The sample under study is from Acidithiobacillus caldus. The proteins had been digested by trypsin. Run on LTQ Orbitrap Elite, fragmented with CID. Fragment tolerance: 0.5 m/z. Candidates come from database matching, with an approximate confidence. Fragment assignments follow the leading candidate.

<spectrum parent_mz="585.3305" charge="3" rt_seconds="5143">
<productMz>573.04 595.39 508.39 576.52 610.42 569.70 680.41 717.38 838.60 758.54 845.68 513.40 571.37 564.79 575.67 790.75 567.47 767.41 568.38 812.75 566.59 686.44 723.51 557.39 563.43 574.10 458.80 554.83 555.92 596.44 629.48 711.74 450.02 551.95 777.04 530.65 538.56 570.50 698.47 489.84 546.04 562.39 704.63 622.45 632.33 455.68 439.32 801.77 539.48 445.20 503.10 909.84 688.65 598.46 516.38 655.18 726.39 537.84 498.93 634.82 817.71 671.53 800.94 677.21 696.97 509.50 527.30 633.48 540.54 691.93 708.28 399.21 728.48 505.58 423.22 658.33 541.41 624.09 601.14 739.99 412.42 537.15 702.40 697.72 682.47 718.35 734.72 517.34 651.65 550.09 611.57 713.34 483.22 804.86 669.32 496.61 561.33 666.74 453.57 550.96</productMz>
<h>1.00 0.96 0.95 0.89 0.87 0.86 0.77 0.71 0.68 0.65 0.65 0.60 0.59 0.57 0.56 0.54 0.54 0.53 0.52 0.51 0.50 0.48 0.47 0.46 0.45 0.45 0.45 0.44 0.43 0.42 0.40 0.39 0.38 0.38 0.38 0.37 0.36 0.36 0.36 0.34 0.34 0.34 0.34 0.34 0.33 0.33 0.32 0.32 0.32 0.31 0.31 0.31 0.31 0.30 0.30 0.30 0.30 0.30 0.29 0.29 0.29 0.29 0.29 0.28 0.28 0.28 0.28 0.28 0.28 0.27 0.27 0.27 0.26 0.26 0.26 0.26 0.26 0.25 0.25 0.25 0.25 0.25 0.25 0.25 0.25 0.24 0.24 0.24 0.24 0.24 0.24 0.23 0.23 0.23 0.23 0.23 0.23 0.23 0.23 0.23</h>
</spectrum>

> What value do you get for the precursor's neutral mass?
From (m/z − 1.00728) × 3 we get 1752.970 Da.

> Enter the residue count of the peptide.
Its length is 16 residues.

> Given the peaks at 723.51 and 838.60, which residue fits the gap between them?
A difference of 115.09 is observed; it matches aspartate (D), residue mass 115.03.

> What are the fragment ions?
508.39 y(4), 595.39 y(5) +S, 758.54 y(6) +Y, 845.68 y(7) +S, 458.80 y(8)^2+ +A, 516.38 y(9)^2+ +D, 573.04 y(10)^2+ +L, 610.42 b(6), 723.51 b(7) +L, 838.60 b(8) +D, 455.68 b(9)^2+ +A, 498.93 b(10)^2+ +S, 624.09 b(12)^2+ +YS, 790.75 b(15)^2+ +PVH, 509.50 y(4) M+1, 596.44 y(5) M+1, 611.57 b(6) M+1

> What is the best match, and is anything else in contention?
RIGVLALDASYSPVHR (99%)